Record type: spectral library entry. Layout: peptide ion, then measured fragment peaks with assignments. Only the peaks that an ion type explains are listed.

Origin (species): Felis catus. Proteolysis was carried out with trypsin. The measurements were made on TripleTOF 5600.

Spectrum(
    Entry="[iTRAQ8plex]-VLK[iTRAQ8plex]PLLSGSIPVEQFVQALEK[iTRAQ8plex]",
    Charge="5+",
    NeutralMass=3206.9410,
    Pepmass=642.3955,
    peakList=[(404.288, 81, "b1"), (405.181, 22, "int(EQF)"), (451.323, 44, "y1"), (454.231, 58, "int(PVEQ)"), (517.373, 42, "b2"), (562.357, 17, "y2-H2O"), (601.304, 17, "int(PVEQF)"), (693.448, 20, "y3"), (708.977, 24, "b8++"), (752.489, 41, "b9++"), (800.038, 18, "b10-H2O++"), (892.550, 23, "y5"), (921.683, 15, "a3"), (949.673, 100, "b3"), (973.596, 15, "y6-H2O"), (991.610, 31, "y6"), (1159.805, 49, "b5"), (1272.869, 27, "b6"), (1485.938, 66, "b9-H2O")]
)
Confidence: 99%